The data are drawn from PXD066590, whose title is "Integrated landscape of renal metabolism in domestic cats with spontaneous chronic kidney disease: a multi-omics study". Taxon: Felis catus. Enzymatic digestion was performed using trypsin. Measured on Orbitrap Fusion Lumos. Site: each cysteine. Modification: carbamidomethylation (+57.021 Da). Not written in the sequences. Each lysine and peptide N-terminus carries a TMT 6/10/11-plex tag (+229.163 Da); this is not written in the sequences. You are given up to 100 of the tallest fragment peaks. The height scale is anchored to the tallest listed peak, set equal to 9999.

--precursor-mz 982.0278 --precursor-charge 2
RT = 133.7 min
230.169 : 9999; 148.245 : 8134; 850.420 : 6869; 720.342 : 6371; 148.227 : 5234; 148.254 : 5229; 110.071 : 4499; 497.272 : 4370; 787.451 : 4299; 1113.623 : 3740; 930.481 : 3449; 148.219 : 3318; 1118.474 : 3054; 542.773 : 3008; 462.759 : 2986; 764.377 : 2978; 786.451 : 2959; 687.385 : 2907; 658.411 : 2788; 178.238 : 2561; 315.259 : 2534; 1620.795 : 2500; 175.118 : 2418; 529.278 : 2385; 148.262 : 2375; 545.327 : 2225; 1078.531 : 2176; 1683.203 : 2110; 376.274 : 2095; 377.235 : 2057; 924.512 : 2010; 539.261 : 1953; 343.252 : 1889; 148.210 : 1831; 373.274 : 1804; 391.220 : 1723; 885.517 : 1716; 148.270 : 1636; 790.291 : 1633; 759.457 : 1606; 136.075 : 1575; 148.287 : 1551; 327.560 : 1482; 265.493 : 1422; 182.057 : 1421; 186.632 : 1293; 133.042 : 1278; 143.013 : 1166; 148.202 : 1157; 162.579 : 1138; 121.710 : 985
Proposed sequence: LSQEVVLDVGCPYVR (90%)
Modified residues: only the fixed ones
Elemental formula: C84[13C]4H144N21[15N]O26S
Calculated monoisotopic mass: 1962.0447 Da
Share of listed intensity explained: 30%
Bonds covered: 6 of 14
Protein match: Mannosidase alpha class 2C member 1 (MAN2C1, A0ABI7ZXG2)
Residues: 698-712
Precursor neutral mass: 1962.041 Da
Order not fixed by the main ion series: S2-E4, L7-D8, V9-V14
Fragment annotation: 175.118 -> y1 | 850.420 -> y7 | 1078.531 -> y9 | 1620.795 -> y14 | 343.252 -> b1 | 687.385 -> b4 | 786.451 -> b5 | 885.517 -> b6 | 1113.623 -> b8 | 315.259 -> a1 | 133.042 -> immonium C(cam) | 136.075 -> immonium Y | 230.169 -> cleaved tag